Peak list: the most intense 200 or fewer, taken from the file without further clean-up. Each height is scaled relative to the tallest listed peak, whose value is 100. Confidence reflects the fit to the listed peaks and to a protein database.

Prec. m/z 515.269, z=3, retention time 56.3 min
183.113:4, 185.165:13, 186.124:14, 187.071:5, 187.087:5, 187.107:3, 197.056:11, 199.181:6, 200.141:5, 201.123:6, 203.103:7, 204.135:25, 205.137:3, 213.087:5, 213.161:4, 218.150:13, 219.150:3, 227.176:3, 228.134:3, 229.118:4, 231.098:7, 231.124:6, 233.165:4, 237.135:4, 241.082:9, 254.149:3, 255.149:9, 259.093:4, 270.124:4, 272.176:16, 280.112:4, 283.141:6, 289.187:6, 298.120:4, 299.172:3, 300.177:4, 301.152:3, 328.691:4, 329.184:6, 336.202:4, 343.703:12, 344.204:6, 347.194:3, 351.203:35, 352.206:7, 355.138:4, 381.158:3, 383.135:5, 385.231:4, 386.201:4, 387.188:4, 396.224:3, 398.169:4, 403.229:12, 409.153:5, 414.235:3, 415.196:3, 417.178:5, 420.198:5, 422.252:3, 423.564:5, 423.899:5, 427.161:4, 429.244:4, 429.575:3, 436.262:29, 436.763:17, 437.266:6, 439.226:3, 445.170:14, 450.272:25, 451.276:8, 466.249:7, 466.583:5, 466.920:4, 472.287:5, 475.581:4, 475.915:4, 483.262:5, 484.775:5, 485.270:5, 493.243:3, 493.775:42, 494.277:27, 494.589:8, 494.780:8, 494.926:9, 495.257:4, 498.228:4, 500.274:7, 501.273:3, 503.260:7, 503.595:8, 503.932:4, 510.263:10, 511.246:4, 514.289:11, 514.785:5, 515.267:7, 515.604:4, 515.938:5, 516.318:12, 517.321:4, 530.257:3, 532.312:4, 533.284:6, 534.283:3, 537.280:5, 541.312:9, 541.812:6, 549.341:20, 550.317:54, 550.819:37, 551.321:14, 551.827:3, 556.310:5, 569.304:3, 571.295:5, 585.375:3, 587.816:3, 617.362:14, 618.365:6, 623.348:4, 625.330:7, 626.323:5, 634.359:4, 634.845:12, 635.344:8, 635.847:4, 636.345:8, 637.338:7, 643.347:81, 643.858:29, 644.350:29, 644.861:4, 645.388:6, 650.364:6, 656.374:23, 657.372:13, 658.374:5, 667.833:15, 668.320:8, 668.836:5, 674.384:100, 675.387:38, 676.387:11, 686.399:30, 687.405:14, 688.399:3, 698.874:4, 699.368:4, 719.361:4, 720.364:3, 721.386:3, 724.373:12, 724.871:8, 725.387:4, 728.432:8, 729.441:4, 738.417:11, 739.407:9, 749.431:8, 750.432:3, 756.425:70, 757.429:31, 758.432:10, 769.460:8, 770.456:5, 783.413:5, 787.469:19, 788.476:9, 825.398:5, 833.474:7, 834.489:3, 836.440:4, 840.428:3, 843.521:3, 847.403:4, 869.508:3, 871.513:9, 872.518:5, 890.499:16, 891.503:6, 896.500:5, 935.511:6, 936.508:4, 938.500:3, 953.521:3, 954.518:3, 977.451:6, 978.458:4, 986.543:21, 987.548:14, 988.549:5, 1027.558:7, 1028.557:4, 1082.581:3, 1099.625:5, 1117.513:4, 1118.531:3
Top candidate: T[+27.9949]EWLDGKHVVFGK
Probability correct: 0.60
Lower-ranked matches: [+27.9949]-TEWLDGKHVVFGK (0.25)
From protein: Peptidyl-prolyl cis-trans isomerase A (PPIA, P62937)
Organism: Homo sapiens
Measured neutral mass: 1542.785 Da
Fragment matches under the best match: 204.135 y2, 351.203 y3, 450.272 y4, 549.341 y5, 686.399 y6, 343.703 y6^2+, 871.513 y8, 436.262 y8^2+, 986.543 y9, 493.775 y9^2+, 1099.625 y10, 550.317 y10^2+, 259.093 b2, 445.170 b3, 498.228 b8^2+, 186.124 y2-H2O, 187.107 y2-NH3, 532.312 y5-NH3, 484.775 y9-H2O^2+, 541.312 y10-H2O^2+, 634.845 y11-NH3^2+, 698.874 y12-H2O^2+, 699.368 y12-NH3^2+, 241.082 b2-H2O, 427.161 b3-H2O, 977.451 b8-H2O, 231.098 a2, 417.178 a3, 515.267 prec^3+, 301.152 int DGK, 336.202 int HVV, 414.235 int LDGK, 415.196 int WLD, 422.252 int GKHV, 205.137 y2 isotope, 344.204 y6^2+ isotope, 352.206 y3 isotope, 436.763 y8^2+ isotope, 437.266 y8^2+ 2nd isotope, 451.276 y4 isotope, 494.277 y9^2+ isotope, 494.780 y9^2+ 2nd isotope, 515.604 prec^3+ isotope, 515.938 prec^3+ 2nd isotope, 541.812 y10-H2O^2+ isotope, 550.819 y10^2+ isotope, 551.321 y10^2+ 2nd isotope, 551.827 y10^2+ 3rd isotope, 635.344 y11-NH3^2+ isotope, 635.847 y11-NH3^2+ 2nd isotope, 687.405 y6 isotope, 872.518 y8 isotope, 978.458 b8-H2O isotope, 987.548 y9 isotope, 988.549 y9 2nd isotope

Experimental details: Species sampled: Homo sapiens. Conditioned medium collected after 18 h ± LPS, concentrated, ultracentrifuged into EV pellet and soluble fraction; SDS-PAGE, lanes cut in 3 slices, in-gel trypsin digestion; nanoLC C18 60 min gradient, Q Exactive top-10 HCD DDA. For digestion, trypsin was used. Spectra from Q Exactive, fragmentation method HCD.